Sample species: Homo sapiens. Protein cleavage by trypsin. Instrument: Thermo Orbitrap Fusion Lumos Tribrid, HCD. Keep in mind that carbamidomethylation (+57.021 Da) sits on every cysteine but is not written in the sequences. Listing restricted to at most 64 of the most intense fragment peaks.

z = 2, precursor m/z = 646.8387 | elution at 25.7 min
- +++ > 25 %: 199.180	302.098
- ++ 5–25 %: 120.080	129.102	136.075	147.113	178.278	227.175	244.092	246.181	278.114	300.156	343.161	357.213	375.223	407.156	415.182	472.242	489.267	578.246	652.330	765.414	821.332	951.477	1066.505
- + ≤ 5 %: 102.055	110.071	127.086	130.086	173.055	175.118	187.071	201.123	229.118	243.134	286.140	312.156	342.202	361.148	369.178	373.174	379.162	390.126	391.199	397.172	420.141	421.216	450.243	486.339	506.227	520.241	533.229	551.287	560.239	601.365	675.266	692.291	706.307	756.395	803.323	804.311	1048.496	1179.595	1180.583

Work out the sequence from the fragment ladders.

The precursor has m/z 646.8387 and charge 2+, which gives a neutral mass of 1291.663 Da.

y ions in order from the C-terminus, measured from water plus a proton (19.018):
y1 147.113: +128.095 = K
y2 246.181: +99.068 = V
y3 375.223: +129.042 = E
y4 489.267: +114.044 = N
y5 652.330: +163.063 = Y
y6 765.414: +113.084 = L/I
y 951.477: +186.063 = a mass that would fit W, or A + D, or E + G
y 1066.505: +115.028 = D
y 1179.595: +113.090 = L/I
Step from the final y ion to the whole peptide (MH+): 113.08 = L/I

b-ion series, N-terminus onward, starting at 1.007 (a proton):
b2 227.175: +226.168 = possibly L/I + L/I
b3 342.202: +115.027 = D

Putting the steps together: LLD{186.063}LYNEVK. This is not a full sequence. L is written for L/I.

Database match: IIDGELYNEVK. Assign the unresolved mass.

GE weighs 186.064, for the gap of 186.063.
Calculated mass 1291.666 Da; observed 1291.663 Da.

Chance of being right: 99%
What each peak is: y1 (147.113), y2 (246.181), y3 (375.223), y4 (489.267), y5 (652.330), y6 (765.414), y8 (951.477), y9 (1066.505), y10 (1179.595), b2 (227.175), b3 (342.202), y1-H2O (129.102), y1-NH3 (130.086), y3-H2O (357.213), y4-NH3 (472.242), y9-H2O (1048.496), a2 (199.180), int DG (173.055), int GE (187.071), int ID-CO (201.123), int ID (229.118), int EL (243.134), int NE (244.092), int YN (278.114), int IDG (286.140), int GEL (300.156), int DGE (302.098), int NEV (343.161), int LYN (391.199), int YNE (407.156), int IDGE (415.182), int YNEV (506.227), int ELYN (520.241), E immonium (102.055), Y immonium (136.075)